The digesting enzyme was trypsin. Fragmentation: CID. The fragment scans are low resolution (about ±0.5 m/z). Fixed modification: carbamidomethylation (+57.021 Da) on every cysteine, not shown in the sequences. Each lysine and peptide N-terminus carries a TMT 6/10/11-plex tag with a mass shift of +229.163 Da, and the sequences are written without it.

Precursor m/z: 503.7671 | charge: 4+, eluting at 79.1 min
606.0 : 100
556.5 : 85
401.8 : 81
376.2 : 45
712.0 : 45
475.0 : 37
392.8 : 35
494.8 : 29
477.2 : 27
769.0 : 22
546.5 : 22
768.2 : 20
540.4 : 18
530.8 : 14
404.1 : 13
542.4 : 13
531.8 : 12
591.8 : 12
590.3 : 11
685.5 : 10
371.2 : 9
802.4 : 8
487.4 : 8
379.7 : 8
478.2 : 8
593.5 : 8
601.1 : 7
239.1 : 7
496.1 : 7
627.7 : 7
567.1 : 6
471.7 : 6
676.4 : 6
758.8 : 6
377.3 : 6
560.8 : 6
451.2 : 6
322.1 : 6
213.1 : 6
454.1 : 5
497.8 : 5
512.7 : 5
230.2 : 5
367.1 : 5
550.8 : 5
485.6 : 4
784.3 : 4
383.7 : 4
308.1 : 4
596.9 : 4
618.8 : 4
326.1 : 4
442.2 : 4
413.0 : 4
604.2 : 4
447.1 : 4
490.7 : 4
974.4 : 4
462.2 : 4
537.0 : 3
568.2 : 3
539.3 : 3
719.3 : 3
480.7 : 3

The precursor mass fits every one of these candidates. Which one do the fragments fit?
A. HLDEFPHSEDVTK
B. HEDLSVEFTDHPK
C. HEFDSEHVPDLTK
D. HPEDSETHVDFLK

Option C. Number of matched b and y ions: 11 for A, 8 for B, 25 for C and 5 for D.

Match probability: 99%
Labelled peaks: 376.2 -> y1 +K, 477.2 -> y2 +T, 590.3 -> y3 +L, 802.4 -> y5 +PD, 401.8 -> y5++, 627.7 -> y9++, 685.5 -> y10++ +D, 758.8 -> y11++ +F, 367.1 -> b1 +H, 496.1 -> b2 +E, 974.4 -> b6, 556.5 -> b7++ +H, 371.2 -> b7+++, 606.0 -> b8++ +V, 404.1 -> b8+++, 712.0 -> b10++ +PD, 475.0 -> b10+++, 768.2 -> b11++ +L, 546.5 -> b12+++ +T, 784.3 -> y5-H2O, 377.3 -> y1 isotope